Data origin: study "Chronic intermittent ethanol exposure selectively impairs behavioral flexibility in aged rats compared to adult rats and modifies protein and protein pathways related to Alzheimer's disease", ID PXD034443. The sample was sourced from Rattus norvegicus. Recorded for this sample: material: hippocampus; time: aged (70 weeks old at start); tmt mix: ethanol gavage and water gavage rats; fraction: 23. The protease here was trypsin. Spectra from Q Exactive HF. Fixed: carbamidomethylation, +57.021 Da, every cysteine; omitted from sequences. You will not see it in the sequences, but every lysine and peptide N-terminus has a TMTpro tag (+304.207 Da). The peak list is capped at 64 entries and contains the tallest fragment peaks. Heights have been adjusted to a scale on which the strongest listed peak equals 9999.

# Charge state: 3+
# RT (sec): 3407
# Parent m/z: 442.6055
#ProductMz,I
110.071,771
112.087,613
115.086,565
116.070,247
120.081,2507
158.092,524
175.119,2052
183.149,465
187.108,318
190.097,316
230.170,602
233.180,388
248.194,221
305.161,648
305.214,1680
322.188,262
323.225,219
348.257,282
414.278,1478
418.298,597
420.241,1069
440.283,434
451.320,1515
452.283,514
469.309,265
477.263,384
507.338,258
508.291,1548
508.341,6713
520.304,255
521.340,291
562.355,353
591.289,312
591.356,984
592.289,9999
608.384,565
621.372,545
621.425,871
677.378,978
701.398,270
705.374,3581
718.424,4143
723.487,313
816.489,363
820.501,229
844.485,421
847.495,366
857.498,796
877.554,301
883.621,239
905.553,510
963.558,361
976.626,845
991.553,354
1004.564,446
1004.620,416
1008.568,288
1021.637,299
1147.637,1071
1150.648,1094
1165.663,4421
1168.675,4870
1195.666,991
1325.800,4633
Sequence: FRPISVFR (very strong, 99%)
PTMs: only the fixed ones; Theoretical neutral mass: 1324.7940 Da; Error: +0.5 ppm; Intensity explained: 33%; Cleavages seen: 7 of 7; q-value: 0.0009; Measured neutral mass: 1324.795 Da; Stretches of unproven order: none
Fragment matches: 175.119 -> y1; 322.188 -> y2; 508.291 -> y4; 621.372 -> y5; 718.424 -> y6; 452.283 -> b1; 608.384 -> b2; 905.553 -> b5; 1004.620 -> b6; 158.092 -> y1-NH3; 305.161 -> y2-NH3; 701.398 -> y6-NH3; 857.498 -> y7-NH3; 591.356 -> b2-NH3; 877.554 -> a5; 976.626 -> a6; 1325.800 -> p; 112.087 -> R-NH3 immonium; 120.081 -> F immonium; 305.214 -> tag ion